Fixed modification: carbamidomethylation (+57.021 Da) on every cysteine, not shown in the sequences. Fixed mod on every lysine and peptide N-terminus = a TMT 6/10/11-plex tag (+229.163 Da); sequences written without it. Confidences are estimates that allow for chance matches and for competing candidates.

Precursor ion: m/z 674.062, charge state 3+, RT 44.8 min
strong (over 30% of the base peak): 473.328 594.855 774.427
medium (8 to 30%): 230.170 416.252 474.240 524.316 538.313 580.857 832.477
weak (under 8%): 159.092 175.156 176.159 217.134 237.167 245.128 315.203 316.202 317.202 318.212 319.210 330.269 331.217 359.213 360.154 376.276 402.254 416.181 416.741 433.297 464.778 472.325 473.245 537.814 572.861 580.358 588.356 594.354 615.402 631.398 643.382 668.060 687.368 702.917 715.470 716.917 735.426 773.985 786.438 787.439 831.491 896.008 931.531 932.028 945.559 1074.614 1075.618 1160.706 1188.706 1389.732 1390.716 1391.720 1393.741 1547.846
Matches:
* EDKPFLPFDPK - high, 99%
Modified residues: only the fixed ones
Theoretical neutral mass: 2019.1649 Da
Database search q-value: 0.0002
Species: Oceanidesulfovibrio marinus
Observed mass: 2019.164 Da
Assigned peaks: y1 at 376.28 | y2 at 473.33 | y2^2 at 237.17 | y3 at 588.36 | y4 at 735.43 | y5 at 832.48 | y5^2 at 416.74 | y6 at 945.56 | b1 at 359.21 | b2 at 474.24 | b3 at 831.49 | b3^2 at 416.25 | b4^2 at 464.78 | b5 at 1075.62 | b5^2 at 538.31 | b6 at 1188.71 | b6^2 at 594.86 | b7^2 at 643.38 | b8^2 at 716.92 | b9 at 1547.85 | b9^2 at 774.43 | y7-H2O at 1074.61 | y7-H2O^2 at 537.81 | a1 at 331.22 | a6 at 1160.71 | parent-H2O^3 at 668.06 | int PF-CO at 217.13 | int PF at 245.13 | int PFD at 360.15 | int KPFL at 715.47 | intact tag at 230.17

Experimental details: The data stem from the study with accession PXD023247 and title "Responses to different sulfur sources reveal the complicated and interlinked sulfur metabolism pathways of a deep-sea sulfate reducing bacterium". The sample was prepared from Oceanidesulfovibrio marinus. Recorded for this sample: run type: fraction series; strain: CS1; material: cells. Digestion enzyme: trypsin. Peptides were fragmented with HCD and the spectra were recorded on Q Exactive Plus.